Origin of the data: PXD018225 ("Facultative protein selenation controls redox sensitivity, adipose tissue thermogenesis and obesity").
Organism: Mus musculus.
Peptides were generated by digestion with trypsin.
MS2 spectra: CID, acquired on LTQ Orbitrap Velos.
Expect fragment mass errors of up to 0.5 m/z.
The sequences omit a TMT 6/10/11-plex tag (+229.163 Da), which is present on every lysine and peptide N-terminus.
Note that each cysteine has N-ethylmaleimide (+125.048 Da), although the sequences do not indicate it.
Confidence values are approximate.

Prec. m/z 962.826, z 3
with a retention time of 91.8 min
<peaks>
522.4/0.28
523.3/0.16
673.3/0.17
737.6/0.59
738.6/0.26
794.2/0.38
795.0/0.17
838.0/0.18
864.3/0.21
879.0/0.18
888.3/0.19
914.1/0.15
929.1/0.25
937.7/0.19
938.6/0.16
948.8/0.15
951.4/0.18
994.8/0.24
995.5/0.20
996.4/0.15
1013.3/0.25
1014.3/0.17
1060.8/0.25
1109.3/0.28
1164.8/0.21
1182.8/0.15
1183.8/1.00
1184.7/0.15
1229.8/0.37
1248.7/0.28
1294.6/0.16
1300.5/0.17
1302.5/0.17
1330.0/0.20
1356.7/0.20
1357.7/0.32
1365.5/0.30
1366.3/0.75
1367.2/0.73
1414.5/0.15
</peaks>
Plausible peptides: {"AEIQGMKQELSTVNMMDEFAR": "90%"}
Mods: only the fixed ones
Calculated monoisotopic mass: 2885.4491 Da
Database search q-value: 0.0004
Source protein: Guided entry of tail-anchored proteins factor 1 (Get1, Q8K0D7)
Location: 51-71
Organism: Mus musculus
Precursor neutral mass: 2885.456 Da
Order not fixed by the main ion series: A1-Q8, S11-T12, M15-D17, E18-A20
Identified fragments: b9++ 737.6, b10++ 794.2, y4 522.4, y8 1013.3, b14++ 994.8, b20++ 1356.7, b12++ 888.3, b13++ 937.7, b12-H2O++ 879.0, y8 13C 1014.3, y11 1300.5, b8++ 673.3